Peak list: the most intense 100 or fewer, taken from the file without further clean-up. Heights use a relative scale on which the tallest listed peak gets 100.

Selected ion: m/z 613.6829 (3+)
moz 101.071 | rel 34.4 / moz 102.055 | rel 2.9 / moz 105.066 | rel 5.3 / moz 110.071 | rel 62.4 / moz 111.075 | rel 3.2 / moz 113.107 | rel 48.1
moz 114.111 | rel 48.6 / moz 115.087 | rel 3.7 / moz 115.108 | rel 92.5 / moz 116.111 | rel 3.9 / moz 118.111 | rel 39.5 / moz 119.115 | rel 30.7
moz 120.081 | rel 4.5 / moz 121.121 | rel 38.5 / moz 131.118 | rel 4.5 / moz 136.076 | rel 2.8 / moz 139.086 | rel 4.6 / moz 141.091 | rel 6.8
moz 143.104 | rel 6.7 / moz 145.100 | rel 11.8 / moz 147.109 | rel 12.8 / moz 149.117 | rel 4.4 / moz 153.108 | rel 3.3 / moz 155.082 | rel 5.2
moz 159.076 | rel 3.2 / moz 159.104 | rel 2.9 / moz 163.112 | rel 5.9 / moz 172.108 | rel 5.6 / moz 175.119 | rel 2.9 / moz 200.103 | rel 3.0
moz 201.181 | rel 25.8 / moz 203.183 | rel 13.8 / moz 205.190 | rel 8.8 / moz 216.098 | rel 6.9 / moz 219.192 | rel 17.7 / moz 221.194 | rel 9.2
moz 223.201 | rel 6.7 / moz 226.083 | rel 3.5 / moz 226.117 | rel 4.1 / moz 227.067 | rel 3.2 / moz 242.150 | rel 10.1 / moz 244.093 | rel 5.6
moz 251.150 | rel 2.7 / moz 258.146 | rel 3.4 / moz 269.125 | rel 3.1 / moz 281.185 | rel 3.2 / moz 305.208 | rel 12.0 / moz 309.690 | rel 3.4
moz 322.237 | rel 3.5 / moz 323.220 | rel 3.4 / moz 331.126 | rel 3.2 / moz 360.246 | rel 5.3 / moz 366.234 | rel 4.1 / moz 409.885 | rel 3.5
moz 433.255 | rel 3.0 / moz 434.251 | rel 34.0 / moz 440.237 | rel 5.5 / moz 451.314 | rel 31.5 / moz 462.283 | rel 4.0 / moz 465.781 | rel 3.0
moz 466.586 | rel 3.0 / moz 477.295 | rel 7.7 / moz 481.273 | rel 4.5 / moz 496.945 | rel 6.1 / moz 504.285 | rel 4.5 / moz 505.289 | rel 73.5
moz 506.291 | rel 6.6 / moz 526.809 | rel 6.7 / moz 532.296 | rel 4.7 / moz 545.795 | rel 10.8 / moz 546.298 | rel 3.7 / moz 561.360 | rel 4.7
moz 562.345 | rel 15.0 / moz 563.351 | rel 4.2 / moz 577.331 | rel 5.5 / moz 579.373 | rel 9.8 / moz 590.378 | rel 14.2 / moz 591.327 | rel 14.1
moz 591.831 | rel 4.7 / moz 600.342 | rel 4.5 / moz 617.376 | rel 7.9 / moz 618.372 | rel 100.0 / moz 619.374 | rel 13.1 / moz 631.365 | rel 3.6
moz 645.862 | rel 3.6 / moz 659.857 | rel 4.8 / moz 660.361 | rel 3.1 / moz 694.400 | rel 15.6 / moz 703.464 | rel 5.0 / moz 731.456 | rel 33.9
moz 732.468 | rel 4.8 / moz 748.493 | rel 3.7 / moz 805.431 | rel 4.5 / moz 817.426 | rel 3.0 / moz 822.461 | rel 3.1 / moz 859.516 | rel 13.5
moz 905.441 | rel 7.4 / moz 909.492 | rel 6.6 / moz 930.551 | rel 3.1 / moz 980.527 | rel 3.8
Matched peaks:
451.314: y1
579.373: y2
694.400: y3
822.461: y4
909.492: y5
980.527: y6
434.251: b1
505.289: b2
618.372: b3
731.456: b4
859.516: b5
930.551: b6
561.360: y2-H2O
562.345: y2-NH3
805.431: y4-NH3
545.795: y7-H2O 2+
477.295: a2
590.378: a3
703.464: a4
159.076: internal AS
172.108: internal QA-CO
200.103: internal QA
216.098: internal SQ
242.150: internal LQ
244.093: internal QD
101.071: imm(Q)
102.055: imm(E)
113.107: tag reporter
114.111: tag reporter
115.108: tag reporter
116.111: tag reporter
118.111: tag reporter
119.115: tag reporter
121.121: tag reporter
506.291: b2 isotope
546.298: y7-H2O 2+ isotope
563.351: y2-NH3 isotope
619.374: b3 isotope
ID: [+304.2054]-EALLQASQDQK[+304.2054] (confidence 99%)
Molecular formula: C65[13C]14H135N21[15N]2O26 | Calculated monoisotopic mass: 1838.0359 Da | Mass error: -4.9 ppm | Bonds covered: 10 of 10 | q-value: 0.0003 | Observed mass: 1838.027 Da

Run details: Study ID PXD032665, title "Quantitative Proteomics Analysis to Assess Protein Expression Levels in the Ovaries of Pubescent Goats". The sample was prepared from Capra hircus. Recorded for this sample: strain: Anhui white goat; material: ovary; itraq mix: prepubertal and pubertal ovaries. The proteins were cleaved with trypsin. Instrument for these spectra: Q Exactive HF.